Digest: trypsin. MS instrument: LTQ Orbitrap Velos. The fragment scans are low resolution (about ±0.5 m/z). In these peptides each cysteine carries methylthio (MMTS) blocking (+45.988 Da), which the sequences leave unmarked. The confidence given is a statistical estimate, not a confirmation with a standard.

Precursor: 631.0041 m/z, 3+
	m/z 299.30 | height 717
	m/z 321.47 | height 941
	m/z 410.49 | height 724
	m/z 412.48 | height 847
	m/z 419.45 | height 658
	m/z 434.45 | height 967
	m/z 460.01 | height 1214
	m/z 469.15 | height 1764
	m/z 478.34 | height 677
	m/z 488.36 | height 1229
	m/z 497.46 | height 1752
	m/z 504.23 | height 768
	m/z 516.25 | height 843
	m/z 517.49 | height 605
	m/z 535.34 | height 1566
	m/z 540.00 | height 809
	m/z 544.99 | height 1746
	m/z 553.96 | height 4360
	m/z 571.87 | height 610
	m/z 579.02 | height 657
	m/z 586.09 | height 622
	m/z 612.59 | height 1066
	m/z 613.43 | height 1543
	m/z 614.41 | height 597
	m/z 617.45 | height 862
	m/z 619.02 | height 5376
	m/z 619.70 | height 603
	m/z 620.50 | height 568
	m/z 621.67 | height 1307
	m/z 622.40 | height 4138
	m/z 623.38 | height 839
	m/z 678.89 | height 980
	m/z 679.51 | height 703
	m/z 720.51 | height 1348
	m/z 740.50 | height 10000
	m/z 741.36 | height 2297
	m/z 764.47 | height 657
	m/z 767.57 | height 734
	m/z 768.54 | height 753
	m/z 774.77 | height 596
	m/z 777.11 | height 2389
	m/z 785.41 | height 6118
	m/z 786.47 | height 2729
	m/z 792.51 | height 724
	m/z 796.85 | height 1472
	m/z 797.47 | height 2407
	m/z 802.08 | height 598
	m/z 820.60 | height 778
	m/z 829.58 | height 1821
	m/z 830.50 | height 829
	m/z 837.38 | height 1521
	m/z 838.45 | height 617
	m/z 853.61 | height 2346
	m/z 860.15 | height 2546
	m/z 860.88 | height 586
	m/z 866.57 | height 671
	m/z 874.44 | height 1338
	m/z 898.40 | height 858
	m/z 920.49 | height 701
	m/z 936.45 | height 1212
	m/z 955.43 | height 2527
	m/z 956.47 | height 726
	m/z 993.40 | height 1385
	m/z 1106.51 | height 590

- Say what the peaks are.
  434.45 y4 | 535.34 y5 | 622.40 y6 | 785.41 y7 | 898.40 y8 | 955.43 y9 | 478.34 y9^2 | 860.15 y17^2 | 837.38 b9 | 419.45 b9^2 | 936.45 b10 | 993.40 b11 | 497.46 b11^2 | 1106.51 b12 | 553.96 b12^2 | 678.89 b14^2 | 829.58 b17^2 | 488.36 b11-H2O^2 | 720.51 b15-H2O^2 | 777.11 b16-H2O^2 | 544.99 b12-H2O^2 or y16^3 | 623.38 y6 isotope | 786.47 y7 isotope | 838.45 b9 isotope | 956.47 y9 isotope

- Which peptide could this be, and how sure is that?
  TASQVAHAAVGLYSTISSK (confident)